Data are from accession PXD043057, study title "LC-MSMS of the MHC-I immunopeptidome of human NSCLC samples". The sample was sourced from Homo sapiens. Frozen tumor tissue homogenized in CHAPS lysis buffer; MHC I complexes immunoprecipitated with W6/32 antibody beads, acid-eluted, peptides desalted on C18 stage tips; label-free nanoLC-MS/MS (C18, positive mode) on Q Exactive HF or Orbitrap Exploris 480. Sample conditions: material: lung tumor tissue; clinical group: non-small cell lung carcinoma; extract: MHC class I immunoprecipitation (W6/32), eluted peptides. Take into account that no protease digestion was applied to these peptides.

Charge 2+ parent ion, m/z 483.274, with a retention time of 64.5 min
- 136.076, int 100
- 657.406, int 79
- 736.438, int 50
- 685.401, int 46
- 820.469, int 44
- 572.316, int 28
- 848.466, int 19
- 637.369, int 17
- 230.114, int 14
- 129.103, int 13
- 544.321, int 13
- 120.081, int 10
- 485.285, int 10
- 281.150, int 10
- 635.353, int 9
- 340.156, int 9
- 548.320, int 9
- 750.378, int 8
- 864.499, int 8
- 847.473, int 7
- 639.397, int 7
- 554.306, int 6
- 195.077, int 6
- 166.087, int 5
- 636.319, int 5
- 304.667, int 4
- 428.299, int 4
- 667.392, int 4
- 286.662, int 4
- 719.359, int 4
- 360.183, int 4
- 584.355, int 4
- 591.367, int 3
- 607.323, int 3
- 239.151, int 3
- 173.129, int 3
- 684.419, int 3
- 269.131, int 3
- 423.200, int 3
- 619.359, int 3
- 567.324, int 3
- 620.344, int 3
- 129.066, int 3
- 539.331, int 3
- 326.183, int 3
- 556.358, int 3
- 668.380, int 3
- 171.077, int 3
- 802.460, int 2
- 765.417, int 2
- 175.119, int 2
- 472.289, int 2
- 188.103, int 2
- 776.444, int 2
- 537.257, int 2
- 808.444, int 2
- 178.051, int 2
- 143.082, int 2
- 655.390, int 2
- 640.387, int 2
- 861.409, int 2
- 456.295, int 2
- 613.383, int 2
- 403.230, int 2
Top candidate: TQVRSLYV
How sure: confident
Also possible: nothing close
Elemental formula: C43H72N12O13; Theoretical neutral mass: 964.5342 Da; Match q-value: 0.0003
Fragment ions:
136.076	immonium Y
230.114	b2
281.150	y2
286.662	b5++
456.295	internal VRSL
485.285	b4
544.321	a5
554.306	b5-H2O
572.316	b5
619.359	y5-H2O
620.344	y5-NH3
637.369	y5
657.406	a6
667.392	b6-H2O
668.380	b6-NH3
685.401	b6
736.438	y6
820.469	a7
847.473	y7-NH3
848.466	b7
864.499	y7